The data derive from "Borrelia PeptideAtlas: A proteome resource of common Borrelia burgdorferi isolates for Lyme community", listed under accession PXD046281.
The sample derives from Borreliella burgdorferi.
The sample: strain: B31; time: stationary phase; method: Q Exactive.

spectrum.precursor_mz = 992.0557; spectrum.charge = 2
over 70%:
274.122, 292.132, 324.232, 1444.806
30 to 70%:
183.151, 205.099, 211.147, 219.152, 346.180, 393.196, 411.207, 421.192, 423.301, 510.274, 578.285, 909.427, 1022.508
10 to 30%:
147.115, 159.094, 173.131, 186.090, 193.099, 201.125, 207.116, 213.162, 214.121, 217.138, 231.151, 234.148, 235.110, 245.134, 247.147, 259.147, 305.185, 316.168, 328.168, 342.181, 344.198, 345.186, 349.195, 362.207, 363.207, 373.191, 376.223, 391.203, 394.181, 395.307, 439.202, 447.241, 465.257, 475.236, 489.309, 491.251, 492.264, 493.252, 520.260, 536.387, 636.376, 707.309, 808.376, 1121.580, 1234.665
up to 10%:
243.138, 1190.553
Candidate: no confident match